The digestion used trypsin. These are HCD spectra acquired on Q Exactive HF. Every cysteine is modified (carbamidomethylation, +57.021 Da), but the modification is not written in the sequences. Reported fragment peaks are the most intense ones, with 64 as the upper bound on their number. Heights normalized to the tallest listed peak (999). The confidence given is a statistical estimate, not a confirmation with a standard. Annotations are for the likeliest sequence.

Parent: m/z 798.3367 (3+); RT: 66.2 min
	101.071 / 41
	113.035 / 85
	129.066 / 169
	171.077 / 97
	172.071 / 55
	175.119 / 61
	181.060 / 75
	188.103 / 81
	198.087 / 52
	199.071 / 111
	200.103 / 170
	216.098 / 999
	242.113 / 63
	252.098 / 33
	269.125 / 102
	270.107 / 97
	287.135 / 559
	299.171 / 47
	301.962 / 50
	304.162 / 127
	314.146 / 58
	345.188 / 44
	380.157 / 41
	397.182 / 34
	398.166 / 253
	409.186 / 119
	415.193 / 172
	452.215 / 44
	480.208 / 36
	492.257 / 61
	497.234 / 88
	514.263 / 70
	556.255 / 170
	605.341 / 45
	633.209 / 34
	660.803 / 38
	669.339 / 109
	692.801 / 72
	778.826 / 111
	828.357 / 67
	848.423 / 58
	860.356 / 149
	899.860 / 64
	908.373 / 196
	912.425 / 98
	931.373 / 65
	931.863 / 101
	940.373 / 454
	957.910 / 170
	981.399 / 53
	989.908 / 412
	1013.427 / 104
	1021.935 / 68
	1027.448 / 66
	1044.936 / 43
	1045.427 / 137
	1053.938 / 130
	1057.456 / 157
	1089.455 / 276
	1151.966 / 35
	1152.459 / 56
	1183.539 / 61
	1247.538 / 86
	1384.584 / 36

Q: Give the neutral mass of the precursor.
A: A neutral mass of 2391.988 Da follows from (m/z − 1.00728) × 3.

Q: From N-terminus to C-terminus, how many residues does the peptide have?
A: Number of residues: 20.

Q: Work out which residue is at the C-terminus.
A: R (arginine).

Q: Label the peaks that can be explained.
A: 175.119 [y1 +R]; 409.186 [y3 +SM[Oxidation]]; 556.255 [y4 +F]; 669.339 [y5 +L]; 912.425 [y7 +NE]; 1027.448 [y8 +D]; 1247.538 [y10 +GY]; 1384.584 [y11 +H]; 692.801 [y11^2]; 778.826 [y13^2 +GD]; 860.356 [y14^2 +Y]; 940.373 [y15^2 +C]; 989.908 [y16^2 +V]; 1053.938 [y17^2 +Q]; 1089.455 [y18^2 +A]; 216.098 [b2 +TN]; 287.135 [b3 +A]; 415.193 [b4 +Q]; 514.263 [b5 +V]; 345.188 [y3-CH4SO]; 492.257 [y4-CH4SO]; 605.341 [y5-CH4SO]; 848.423 [y7-CH4SO]; 1183.539 [y10-CH4SO]; 660.803 [y11-CH4SO^2]; 828.357 [y14-CH4SO^2]; 908.373 [y15-CH4SO^2]; 931.373 [y15-H2O^2]; 931.863 [y15-NH3^2]; 957.910 [y16-CH4SO^2]; 981.399 [y16-NH3^2]; 1021.935 [y17-CH4SO^2]; 1044.936 [y17-H2O^2]; 1045.427 [y17-NH3^2]; 1057.456 [y18-CH4SO^2]; 198.087 [b2-H2O]; 199.071 [b2-NH3]; 269.125 [b3-H2O]; 270.107 [b3-NH3]; 397.182 [b4-H2O]; 398.166 [b4-NH3]; 497.234 [b5-NH3]; 188.103 [a2]; 200.103 [AQ internal]; 299.171 [AQV internal]; 314.146 [NAQ internal]; 101.071 [immonium Q]

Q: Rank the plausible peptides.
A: TNAQVCYGDHGYDNELFSM[Oxidation]R (confidence 0.99)